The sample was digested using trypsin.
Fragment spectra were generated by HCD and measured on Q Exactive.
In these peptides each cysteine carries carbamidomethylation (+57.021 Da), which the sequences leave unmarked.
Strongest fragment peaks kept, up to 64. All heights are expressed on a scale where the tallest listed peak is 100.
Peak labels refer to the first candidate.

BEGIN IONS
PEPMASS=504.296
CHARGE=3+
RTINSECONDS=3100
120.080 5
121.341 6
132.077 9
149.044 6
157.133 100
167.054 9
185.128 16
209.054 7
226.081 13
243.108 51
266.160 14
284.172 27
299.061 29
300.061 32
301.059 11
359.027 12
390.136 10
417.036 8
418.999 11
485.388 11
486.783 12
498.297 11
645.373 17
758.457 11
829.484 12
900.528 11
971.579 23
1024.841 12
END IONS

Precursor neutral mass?
The neutral mass is 1509.866 Da, from (m/z − 1.00728) × 3.

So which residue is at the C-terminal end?
K (lysine).

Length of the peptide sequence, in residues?
14 residues in total.

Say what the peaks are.
284.172 -> y2; 498.297 -> y4; 645.373 -> y5; 758.457 -> y6; 829.484 -> y7; 900.528 -> y8; 971.579 -> y9; 185.128 -> b2; 266.160 -> y2-H2O; 157.133 -> a2; 243.108 -> internal NQ; 120.080 -> imm F

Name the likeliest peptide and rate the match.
{"AINQIAAALFTIHK": "almost certain"}

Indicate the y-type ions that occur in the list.
y2, y4, y5, y6, y7, y8 and y9.